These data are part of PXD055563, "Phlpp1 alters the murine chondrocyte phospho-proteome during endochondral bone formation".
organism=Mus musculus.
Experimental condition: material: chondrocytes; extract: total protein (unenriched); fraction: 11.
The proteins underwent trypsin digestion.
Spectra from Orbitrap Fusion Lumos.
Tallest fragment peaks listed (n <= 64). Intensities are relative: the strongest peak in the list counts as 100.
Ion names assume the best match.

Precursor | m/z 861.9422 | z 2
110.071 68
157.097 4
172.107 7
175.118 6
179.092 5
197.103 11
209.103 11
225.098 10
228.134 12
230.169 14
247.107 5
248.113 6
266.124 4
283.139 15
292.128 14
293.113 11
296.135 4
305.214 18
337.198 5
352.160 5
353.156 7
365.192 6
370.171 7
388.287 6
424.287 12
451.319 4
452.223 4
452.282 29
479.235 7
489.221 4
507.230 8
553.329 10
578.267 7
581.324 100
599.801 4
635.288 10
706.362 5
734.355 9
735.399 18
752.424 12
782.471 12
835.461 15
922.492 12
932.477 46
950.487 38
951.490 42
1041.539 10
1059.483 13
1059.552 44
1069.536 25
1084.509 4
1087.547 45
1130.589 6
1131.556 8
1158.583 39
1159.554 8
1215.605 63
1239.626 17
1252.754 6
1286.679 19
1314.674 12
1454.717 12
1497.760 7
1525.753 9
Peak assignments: 452.282: b1 +(+304.21)-F, 581.324: b2 +E, 735.399: b4 +PG, 950.487: b6 +QS, 1087.547: b7 +H, 1158.583: b8 +A, 1215.605: b9 +G, 1314.674: b10 +V, 292.128: y2-H2O, 293.113: y2-NH3, 932.477: b6-H2O, 1069.536: b7-H2O, 424.287: a1, 553.329: a2, 922.492: a6, 1059.552: a7, 1130.589: a8, 1286.679: a10, 157.097: int. GV, 197.103: int. SH-CO, 209.103: int. HA, 225.098: int. SH, 228.134: int. VQ, 266.124: int. HAG, 283.139: int. PGQ, 296.135: int. SHA, 353.156: int. QSH, 365.192: int. HAGV, 370.171: int. PGQS, 507.230: int. PGQSH, 578.267: int. PGQSHA, 110.071: H immonium, 305.214: whole tag, 951.490: b6 isotope
What it could be:
- (+304.21)-FEPGQSHAGVVQY: 99%
Modified residues: a TMTpro tag on the N-terminus; Monoisotopic mass: 1721.8698 Da; Bond coverage: 8 of 12; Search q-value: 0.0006; Stretches of unproven order: P3-G4, Q5-S6, V11-Y13